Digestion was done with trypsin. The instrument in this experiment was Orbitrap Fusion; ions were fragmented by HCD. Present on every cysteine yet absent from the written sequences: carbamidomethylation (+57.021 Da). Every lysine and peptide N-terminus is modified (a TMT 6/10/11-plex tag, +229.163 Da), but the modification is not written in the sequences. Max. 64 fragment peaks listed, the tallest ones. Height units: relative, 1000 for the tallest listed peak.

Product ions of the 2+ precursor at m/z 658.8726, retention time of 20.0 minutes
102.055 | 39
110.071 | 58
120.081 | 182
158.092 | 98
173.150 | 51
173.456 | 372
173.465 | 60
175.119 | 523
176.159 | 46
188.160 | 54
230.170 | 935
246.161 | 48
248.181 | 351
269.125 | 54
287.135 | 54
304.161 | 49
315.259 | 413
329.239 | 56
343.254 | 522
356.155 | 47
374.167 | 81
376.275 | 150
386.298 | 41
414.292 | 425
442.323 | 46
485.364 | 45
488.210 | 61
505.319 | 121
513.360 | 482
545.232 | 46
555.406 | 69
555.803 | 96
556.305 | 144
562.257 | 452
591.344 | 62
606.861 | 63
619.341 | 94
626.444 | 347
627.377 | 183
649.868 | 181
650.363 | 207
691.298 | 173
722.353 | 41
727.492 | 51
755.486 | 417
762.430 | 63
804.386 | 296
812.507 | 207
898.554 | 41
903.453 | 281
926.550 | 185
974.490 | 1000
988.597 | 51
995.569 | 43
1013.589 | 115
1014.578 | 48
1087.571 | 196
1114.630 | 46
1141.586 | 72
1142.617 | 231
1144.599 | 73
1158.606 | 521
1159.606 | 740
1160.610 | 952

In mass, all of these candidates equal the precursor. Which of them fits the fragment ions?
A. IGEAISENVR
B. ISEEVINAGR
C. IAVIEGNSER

Candidate C. Matching b and y ions: 4 for A, 5 for B and 16 for C.

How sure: almost certain, 99%
Assignments:
102.06: immonium E
158.09: y1-NH3
175.12: y1
230.17: cleaved tag
287.14: y2-NH3
304.16: y2
315.26: a1
343.25: b1
374.17: y3-NH3
386.30: a2
414.29: b2
485.36: a3
488.21: y4-NH3
513.36: b3
545.23: y5-NH3
562.26: y5
626.44: b4
649.87: prec-H2O++
650.36: prec-NH3++
691.30: y6
727.49: a5
755.49: b5
804.39: y7
812.51: b6
898.55: a7
903.45: y8
926.55: b7
974.49: y9
995.57: b8-H2O
1013.59: b8
1114.63: a9
1142.62: b9